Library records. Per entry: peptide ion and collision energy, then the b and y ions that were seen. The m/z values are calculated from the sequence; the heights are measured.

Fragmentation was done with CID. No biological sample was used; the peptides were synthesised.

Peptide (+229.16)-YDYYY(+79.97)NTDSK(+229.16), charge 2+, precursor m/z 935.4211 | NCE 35
376.28[0.10] = y1
393.23[0.12] = b1
463.31[0.94] = y2
508.26[1.00] = b2
578.33[0.08] = y3
671.32[0.18] = b3
679.38[0.07] = y4
793.43[0.09] = y5
834.39[0.14] = b4
1036.45[0.10] = y6
1077.42[0.09] = b5
1191.46[0.10] = b6
1199.52[0.16] = y7
1292.51[0.03] = b7
1362.58[0.72] = y8
1407.53[0.87] = b8
1477.61[0.14] = y9
1494.57[0.04] = b9

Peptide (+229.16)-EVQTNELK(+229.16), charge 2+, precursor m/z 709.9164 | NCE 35
359.21[0.62] = b1
376.28[0.59] = y1
458.28[0.94] = b2
481.28[0.06] = y6++
489.36[0.66] = y2
586.34[0.78] = b3
618.40[0.25] = y3
687.39[1.00] = b4
732.45[0.50] = y4
801.43[0.25] = b5
833.49[0.59] = y5
930.47[0.59] = b6
961.55[0.69] = y6
1043.56[0.41] = b7
1060.62[0.59] = y7

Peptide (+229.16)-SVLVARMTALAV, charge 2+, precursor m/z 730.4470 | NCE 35
317.20[0.08] = b1
416.27[0.09] = b2
428.28[0.06] = b6++
493.80[0.02] = b7++
529.35[0.15] = b3
544.33[0.06] = b8++
572.35[0.01] = y11++
579.85[0.20] = b9++
628.42[0.19] = b4
636.39[0.52] = b10++
671.91[1.00] = b11++
699.46[0.12] = b5
761.43[0.03] = y7
832.47[0.10] = y8
855.56[0.02] = b6
931.54[0.13] = y9
1044.62[0.16] = y10
1087.65[0.02] = b8
1143.69[0.09] = y11
1158.69[0.06] = b9
1271.77[0.04] = b10